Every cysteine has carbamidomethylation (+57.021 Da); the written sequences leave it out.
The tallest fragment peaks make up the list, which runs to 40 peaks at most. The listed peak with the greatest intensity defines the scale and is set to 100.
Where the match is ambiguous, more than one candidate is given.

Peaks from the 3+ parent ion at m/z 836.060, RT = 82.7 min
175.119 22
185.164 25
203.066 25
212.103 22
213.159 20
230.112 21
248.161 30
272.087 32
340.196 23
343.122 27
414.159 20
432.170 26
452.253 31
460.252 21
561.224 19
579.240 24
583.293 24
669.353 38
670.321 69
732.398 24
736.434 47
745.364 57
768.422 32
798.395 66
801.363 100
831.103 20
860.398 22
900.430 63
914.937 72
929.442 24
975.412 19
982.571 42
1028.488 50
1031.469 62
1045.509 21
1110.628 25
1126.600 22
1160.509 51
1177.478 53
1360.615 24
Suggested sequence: SDSAAFVPNKESLEMVMSMGFTK (99%)
PTMs: none | Chemical formula: C108H172N26O36S3 | Calculated mass: 2505.1590 Da | Explained intensity: 54% | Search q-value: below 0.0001 | Source protein: Ubiquitin carboxyl-terminal hydrolase (100122689, A0A7M7QS81) | Taxon: Nasonia vitripennis
Ion assignments:
| m/z | ion |
|---|---|
| 248.161 | y2 +TK |
| 452.253 | y4 +GF |
| 583.293 | y5 +M |
| 670.321 | y6 +S |
| 801.363 | y7 +M |
| 900.430 | y8 +V |
| 1031.469 | y9 +M |
| 1160.509 | y10 +E |
| 1360.615 | y12 +SL |
| 914.937 | y16++ |
| 203.066 | b2 +SD |
| 432.170 | b5 +SAA |
| 579.240 | b6 +F |
| 272.087 | b3-H2O |
| 343.122 | b4-H2O |
| 414.159 | b5-H2O |
| 561.224 | b6-H2O |
| 212.103 | int(PN) |
| 230.112 | int(SAA) |
| 340.196 | int(PNK) |
Looks chimeric with: IVENVNVIIATYSDDDGPMGEVR/3 at m/z 836.07, with y1 175.119, b2 213.159, y4 460.252, b6 669.353, y7 745.364, b7 768.422, y9 975.412, y11 1177.478

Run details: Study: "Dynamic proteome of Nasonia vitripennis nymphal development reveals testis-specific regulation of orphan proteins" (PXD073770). Species of origin: Nasonia vitripennis. The digestion used trypsin. What were the spectra measured on? Q Exactive HF.